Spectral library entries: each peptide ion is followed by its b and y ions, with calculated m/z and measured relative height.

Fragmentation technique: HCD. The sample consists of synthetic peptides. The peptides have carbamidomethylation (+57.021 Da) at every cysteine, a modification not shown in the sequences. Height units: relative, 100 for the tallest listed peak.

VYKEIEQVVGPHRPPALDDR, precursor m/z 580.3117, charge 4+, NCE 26
175.119	7	y1
263.139	9	b2
290.146	22	y2
391.234	2	b3
391.876	7	y10^3
392.203	8	y7^2
410.883	13	y11^3
443.906	21	y12^3
445.735	17	b7^2
470.254	3	y8^2
476.928	3	y13^3
495.269	7	b8^2
519.615	4	y14^3
520.277	5	b4
538.783	3	y9^2
544.803	2	b9^2
562.629	4	y15^3
573.314	2	b10^2
587.310	40	y10^2
600.323	5	y16^3
600.997	3	b16^3
615.821	100	y11^2
633.361	3	b5
643.338	16	y17^3
665.355	75	y12^2
677.034	7	b18^3
686.036	51	y18^3
690.370	1	b12^2
714.889	13	y13^2
715.376	15	b19^3
740.390	14	y19^3
762.403	6	b6
778.918	6	y14^2
783.400	3	y7
843.440	5	y15^2
890.462	21	b7
899.982	2	y16^2
900.991	1	b16^2
964.503	3	y17^2
989.530	15	b8
1088.599	2	b9
1145.620	1	b10

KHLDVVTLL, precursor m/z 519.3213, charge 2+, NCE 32
132.102	47	y1
245.186	45	y2
266.161	18	b2
297.174	2	b5^2
346.234	3	y3
346.708	6	b6^2
379.245	12	b3
397.232	13	b7^2
453.774	6	b8^2
494.272	13	b4
593.341	41	b5
692.409	45	b6
793.457	100	b7
906.541	31	b8

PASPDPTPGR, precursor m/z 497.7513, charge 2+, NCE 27
169.097	40	b2
256.129	61	b3
264.150	5	y5^2
321.664	2	y6^2
329.193	6	y3
370.190	20	y7^2
413.706	37	y8^2
430.241	2	y4
468.209	22	b5
527.294	100	y5
642.321	7	y6
666.309	1	b7
739.373	58	y7
826.405	37	y8
897.442	15	y9

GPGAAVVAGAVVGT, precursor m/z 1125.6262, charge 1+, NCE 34
155.081	8	b2
212.103	9	b3
283.140	30	b4
354.177	53	b5
453.246	100	b6
552.314	55	b7
623.351	22	b8
680.373	25	b9
751.410	49	b10
850.478	23	b11
949.547	6	b12

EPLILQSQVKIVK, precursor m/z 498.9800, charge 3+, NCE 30
147.113	17	y1
246.181	9	y2
359.265	5	y3
401.263	10	y7^2
465.293	23	y8^2
487.360	6	y4
521.835	100	y9^2
578.377	28	y10^2
586.429	6	y5
634.919	18	y11^2
714.487	5	y6
801.519	46	y7
929.578	11	y8
1042.662	6	y9

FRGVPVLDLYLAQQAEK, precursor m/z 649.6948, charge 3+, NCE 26
147.113	12	y1
276.155	9	y2
279.163	9	b5^2
328.698	2	b6^2
347.193	11	y3
385.240	9	b7^2
394.219	8	y7^2
442.753	38	b8^2
460.267	14	b4
475.251	14	y4
475.751	10	y8^2
499.295	40	b9^2
532.293	3	y9^2
580.827	24	b10^2
603.310	30	y5
637.369	9	b11^2
656.388	30	b6
672.887	4	b12^2
674.347	100	y6
736.917	1	b13^2
769.472	11	b7
787.431	77	y7
800.946	2	b14^2
836.464	3	b15^2
884.499	72	b8
950.494	43	y8
997.583	44	b9
1063.578	5	y9
1160.646	19	b10
1178.605	8	y10
1273.730	2	b11
1291.689	1	y11
1344.767	2	b12

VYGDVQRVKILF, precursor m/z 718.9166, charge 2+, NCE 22
166.086	4	y1
263.139	12	b2
279.170	9	y2
320.160	2	b3
392.254	5	y3
435.187	6	b4
501.827	3	y8^2
520.349	5	y4
523.293	13	b9^2
534.256	3	b5
579.835	81	b10^2
587.851	9	y10^2
636.377	100	b11^2
662.314	2	b6
669.382	11	y11^2
775.519	3	y6
903.577	3	y7
917.484	11	b8
1002.646	3	y8
1045.579	20	b9
1158.663	9	b10

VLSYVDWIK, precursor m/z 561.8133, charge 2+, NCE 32
147.113	5	y1
213.160	34	b2
260.197	7	y2
300.192	5	b3
446.276	17	y3
561.303	18	y4
660.372	20	y5
823.435	16	y6
910.467	100	y7
1023.551	14	y8